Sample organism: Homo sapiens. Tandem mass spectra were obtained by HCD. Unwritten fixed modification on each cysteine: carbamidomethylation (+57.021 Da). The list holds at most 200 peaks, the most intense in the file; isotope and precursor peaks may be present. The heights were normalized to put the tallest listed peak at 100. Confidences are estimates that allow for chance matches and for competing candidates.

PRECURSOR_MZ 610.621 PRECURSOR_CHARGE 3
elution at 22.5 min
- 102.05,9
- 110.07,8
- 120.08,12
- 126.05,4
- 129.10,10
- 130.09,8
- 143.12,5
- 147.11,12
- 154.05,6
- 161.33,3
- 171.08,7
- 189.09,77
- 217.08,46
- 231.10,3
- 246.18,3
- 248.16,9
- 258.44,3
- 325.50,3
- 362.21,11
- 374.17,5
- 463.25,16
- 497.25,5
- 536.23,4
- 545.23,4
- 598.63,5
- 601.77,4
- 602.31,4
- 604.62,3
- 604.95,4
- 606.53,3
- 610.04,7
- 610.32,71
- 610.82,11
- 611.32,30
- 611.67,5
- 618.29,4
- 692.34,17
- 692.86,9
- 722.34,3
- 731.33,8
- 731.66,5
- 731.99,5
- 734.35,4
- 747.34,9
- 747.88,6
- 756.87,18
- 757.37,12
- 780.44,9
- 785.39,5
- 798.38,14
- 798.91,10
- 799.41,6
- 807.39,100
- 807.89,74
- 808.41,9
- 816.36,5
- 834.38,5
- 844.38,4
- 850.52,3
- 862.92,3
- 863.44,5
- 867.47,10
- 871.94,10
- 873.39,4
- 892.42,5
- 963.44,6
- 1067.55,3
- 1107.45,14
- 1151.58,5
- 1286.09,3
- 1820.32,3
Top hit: SETESRGSESGIFTNTK
How sure: 99%
Modifications: none
Formula: C74H120N22O32
Explained intensity: 58%
Backbone bonds with an ion: 9 of 16
Protein: Fibrinogen alpha chain (FGA, P02671)
Location: 542-558
Protein's organism: Homo sapiens
Order taken from the database: S1-E2, S5-G7, S8-G11, I12-F13
Peak annotations:
102.05 Imm-E
120.08 Imm-F
129.10 y1-H2O+
130.09 y1-NH3+
147.11 y1+
189.09 a2+
217.08 b2+
231.10 int. ET
248.16 y2+
362.21 y3+
374.17 b7++
463.25 y4+
545.23 b11-H2O++
601.77 b12-H2O++
604.62 precursor-H2O+++
604.95 precursor-H2O+++ M+1
692.34 y13++
756.87 y14++
757.37 y14++ M+1
798.38 y15-H2O++
807.39 y15++
807.89 y15++ M+1
862.92 y16-H2O++
1107.45 b11+